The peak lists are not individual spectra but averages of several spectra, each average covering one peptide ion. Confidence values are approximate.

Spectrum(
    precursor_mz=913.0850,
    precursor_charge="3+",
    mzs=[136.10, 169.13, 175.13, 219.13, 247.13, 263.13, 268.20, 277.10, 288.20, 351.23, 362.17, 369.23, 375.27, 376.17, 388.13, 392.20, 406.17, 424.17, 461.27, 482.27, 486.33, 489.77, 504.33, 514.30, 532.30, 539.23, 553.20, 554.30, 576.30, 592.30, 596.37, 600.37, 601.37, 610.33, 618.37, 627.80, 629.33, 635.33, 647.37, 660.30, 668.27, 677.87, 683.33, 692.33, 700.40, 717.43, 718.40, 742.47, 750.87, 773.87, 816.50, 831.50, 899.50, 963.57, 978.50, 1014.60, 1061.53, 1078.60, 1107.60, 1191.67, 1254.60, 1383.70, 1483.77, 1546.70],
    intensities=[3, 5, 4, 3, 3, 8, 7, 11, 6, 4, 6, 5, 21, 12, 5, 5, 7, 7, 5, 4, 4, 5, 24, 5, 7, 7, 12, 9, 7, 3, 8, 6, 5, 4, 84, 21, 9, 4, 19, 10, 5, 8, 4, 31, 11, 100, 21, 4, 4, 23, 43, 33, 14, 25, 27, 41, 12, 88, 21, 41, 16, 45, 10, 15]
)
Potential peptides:
1. APVTYDALM(ox)EM(ox)EYLDM(ox)VVNESLR | 99%
Calculated monoisotopic mass: 2736.2333 Da; Matched intensity: 78%; Backbone bonds with an ion: 20 of 22; Source protein: Cytochrome P450 3A18 (Cyp3a18, Q64581); Residues: 343-365
Labelled peaks:
  175.13 y1
  288.20 y2
  375.27 y3
  504.33 y4
  618.37 y5
  717.43 y6
  816.50 y7
  963.57 y8
  482.27 y8++
  1078.60 y9
  1191.67 y10
  596.37 y10++
  677.87 y11++
  1483.77 y12
  742.47 y12++
  169.13 b2
  268.20 b3
  369.23 b4
  532.30 b5
  647.37 b6
  831.50 b8
  978.50 b9
  1107.60 b10
  1254.60 b11
  627.80 b11++
  1383.70 b12
  692.33 b12++
  1546.70 b13
  773.87 b13++
  486.33 y4-H2O
  600.37 y5-H2O
  1061.53 y9-NH3
  351.23 b4-H2O
  514.30 b5-H2O
  629.33 b6-H2O
  683.33 b12-H2O++
  700.40 b7-H2O or y6-NH3
  136.10 imm Y

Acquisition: Source species: Rattus norvegicus. Peptide fragmentation: CID. Fragment masses are of low resolution, good to about 0.5 m/z.